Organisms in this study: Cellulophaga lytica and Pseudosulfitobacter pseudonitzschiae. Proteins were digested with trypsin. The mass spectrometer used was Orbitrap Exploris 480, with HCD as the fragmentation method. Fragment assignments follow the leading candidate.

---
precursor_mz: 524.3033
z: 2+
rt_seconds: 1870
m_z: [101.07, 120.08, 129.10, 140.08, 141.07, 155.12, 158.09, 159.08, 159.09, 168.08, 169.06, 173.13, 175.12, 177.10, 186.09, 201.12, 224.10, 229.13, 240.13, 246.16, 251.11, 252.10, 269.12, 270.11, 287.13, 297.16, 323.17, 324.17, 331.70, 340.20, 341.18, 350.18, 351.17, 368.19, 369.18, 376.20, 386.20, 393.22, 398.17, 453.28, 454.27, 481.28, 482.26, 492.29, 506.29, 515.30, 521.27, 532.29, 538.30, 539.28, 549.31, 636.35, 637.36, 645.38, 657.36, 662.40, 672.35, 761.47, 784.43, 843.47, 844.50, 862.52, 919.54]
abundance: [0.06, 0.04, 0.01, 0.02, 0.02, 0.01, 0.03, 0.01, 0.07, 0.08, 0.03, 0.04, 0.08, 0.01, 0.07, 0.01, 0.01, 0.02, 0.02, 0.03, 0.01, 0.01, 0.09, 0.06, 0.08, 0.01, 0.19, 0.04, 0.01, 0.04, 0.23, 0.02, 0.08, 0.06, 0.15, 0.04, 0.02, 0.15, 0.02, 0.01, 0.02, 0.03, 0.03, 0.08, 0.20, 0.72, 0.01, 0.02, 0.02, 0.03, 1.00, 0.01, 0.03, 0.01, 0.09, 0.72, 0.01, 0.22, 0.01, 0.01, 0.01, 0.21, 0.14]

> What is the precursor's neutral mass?
1046.592 Da. Working: subtract the proton mass 1.00728 from the m/z, then multiply by 2.

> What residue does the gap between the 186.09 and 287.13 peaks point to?
Gap of 101.04 observed, consistent with residue mass 101.05 for threonine (T).

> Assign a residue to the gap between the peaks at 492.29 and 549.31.
The observed gap, 57.02, agrees with the residue mass of glycine (G), 57.02.

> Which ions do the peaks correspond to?
101.07	a1
120.08	imm F
141.07	int(GT-18)
158.09	a2
159.08	int(GT)
168.08	b2-18
169.06	b2-17
173.13	int(TV-28)
175.12	y1
186.09	b2
201.12	int(TV)
229.13	y2-17
246.16	y2
269.12	b3-18
270.11	b3-17
287.13	b3
331.70	y6^2
368.19	b4-18
369.18	b4-17
376.20	y3-17
386.20	b4
393.22	y3
481.28	b5-18
482.26	b5-17
492.29	y4
515.30	precursor-18^2
532.29	y5-17
538.30	b6-18
539.28	b6-17
549.31	y5
637.36	b7-18
645.38	y6-17
662.40	y6
761.47	y7
784.43	b8-18
844.50	y8-18
862.52	y8
919.54	y9

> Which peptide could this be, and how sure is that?
1) QGTVLGVFAR - 0.99

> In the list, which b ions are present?
b2, b3 and b4.